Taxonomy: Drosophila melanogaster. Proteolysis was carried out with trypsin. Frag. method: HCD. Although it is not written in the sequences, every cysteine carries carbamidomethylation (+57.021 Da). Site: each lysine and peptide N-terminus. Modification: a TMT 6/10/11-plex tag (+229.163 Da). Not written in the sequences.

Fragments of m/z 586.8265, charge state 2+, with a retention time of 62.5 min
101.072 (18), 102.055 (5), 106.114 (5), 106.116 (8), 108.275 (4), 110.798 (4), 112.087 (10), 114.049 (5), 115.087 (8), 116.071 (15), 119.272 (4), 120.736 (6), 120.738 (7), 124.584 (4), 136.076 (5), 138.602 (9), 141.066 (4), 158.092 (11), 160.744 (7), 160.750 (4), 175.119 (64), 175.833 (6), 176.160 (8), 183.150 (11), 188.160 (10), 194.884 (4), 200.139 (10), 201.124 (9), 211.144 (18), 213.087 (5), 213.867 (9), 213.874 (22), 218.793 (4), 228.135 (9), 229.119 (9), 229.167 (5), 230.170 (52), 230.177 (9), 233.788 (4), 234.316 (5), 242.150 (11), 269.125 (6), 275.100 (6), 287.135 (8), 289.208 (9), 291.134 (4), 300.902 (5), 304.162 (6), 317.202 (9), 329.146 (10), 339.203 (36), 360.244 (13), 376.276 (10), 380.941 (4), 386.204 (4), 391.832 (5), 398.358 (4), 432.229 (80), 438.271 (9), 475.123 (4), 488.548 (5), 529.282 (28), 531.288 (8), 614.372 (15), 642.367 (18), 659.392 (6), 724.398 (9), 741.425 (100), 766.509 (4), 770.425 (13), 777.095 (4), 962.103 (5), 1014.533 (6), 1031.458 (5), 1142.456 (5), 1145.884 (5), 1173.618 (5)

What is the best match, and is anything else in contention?
SDPLQVER (confidence 0.99)

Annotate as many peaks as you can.
y1 = 175.12 | y2 = 304.16 | y4 = 531.29 | y6 = 741.43 | b1 = 317.20 | b2 = 432.23 | b3 = 529.28 | b4 = 642.37 | b5 = 770.43 | y1-NH3 = 158.09 | y2-NH3 = 287.14 | y3-NH3 = 386.20 | y6-NH3 = 724.40 | a1 = 289.21 | a4 = 614.37 | int. PL-CO = 183.15 | int. QV-CO = 200.14 | int. VE-CO = 201.12 | int. PL = 211.14 | int. DP = 213.09 | int. QV = 228.14 | int. VE = 229.12 | int. LQ = 242.15 | int. PLQ = 339.20 | int. PLQV = 438.27 | imm. Q = 101.07 | imm. E = 102.06 | imm. R-NH3 = 112.09 | cleaved tag = 230.17

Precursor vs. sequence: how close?
m/z (calc) = 586.8273; error = -1.3 ppm.

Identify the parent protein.
Lethal (3) 72Dn, isoform B (l(3)72Dn, M9PFG1), residues 431 to 438.